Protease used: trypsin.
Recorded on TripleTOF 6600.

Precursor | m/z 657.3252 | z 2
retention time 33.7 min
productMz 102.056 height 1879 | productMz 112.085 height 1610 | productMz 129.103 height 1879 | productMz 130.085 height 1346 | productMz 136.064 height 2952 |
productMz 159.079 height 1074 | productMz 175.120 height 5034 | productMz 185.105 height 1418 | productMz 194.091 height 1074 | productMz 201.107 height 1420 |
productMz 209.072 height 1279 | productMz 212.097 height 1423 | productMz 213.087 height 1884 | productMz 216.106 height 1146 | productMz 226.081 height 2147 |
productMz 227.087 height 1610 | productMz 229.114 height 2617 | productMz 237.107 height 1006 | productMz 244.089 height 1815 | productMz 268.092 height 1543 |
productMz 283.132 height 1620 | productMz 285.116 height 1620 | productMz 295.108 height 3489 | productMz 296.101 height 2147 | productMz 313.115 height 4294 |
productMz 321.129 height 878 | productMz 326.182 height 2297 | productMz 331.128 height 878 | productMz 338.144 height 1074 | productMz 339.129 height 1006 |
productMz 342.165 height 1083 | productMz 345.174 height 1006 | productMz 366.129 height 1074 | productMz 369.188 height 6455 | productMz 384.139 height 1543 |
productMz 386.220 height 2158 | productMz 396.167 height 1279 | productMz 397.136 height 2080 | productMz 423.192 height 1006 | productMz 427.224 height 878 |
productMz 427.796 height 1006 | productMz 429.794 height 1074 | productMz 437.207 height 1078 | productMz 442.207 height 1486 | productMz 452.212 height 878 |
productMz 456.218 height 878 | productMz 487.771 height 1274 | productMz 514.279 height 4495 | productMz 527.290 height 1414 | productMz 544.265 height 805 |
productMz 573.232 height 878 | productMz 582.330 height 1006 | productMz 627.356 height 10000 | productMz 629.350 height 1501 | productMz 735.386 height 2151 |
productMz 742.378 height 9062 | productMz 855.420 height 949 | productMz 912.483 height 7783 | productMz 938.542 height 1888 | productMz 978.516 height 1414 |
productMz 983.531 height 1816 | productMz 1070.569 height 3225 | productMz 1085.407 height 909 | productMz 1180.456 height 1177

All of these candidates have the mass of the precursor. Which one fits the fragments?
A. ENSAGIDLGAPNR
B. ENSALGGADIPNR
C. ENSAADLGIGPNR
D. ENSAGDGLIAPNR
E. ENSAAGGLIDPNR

ENSAGIDLGAPNR (A).

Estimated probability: 0.99
Peak annotations: y6 627.36 | y7 742.38 | y9 912.48 | y3-NH3 369.19 | y1 175.12 | y5 514.28 | b3-H2O 313.12 | y11 1070.57 | y3 386.22 | b2-H2O 226.08 | a1 102.06 | y10 983.53 | b2 244.09 | b3 331.13